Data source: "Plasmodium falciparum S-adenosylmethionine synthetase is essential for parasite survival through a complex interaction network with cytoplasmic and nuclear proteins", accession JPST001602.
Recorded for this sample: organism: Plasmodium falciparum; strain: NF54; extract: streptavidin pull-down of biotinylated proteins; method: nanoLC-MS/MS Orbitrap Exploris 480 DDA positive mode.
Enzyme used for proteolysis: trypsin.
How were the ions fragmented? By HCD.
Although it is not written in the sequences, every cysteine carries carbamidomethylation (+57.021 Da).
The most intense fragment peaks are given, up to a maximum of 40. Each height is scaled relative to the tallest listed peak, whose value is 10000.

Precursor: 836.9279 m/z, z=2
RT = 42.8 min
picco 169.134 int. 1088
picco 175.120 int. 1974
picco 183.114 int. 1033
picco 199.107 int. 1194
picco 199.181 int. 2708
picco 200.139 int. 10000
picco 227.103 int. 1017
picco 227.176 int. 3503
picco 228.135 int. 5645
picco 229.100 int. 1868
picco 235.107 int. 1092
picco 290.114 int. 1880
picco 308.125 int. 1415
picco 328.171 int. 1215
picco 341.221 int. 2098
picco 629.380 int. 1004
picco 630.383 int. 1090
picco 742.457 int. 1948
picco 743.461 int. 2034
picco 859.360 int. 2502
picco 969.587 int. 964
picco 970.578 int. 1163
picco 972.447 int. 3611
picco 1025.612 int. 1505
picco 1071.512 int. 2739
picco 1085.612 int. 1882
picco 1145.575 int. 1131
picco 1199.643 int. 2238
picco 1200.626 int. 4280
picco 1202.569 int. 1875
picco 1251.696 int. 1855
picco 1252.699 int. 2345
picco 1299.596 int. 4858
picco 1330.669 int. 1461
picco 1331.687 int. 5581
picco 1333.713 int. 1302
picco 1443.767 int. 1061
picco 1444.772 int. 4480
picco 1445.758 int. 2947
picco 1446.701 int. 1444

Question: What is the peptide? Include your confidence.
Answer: LLFPMVLYNDEYR, probability 99%

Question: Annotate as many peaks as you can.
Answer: y_1 (175.12) | y_6 (859.36) | y_7 (972.45) | y_8 (1071.51) | y_9 (1202.57) | y_10 (1299.60) | b_2 (227.18) | a_2 (199.18) | PMV internal (328.17)

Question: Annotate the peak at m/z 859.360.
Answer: It is y_6 at m/z 859.360: the last 6 residues (YNDEYR), charge 1+.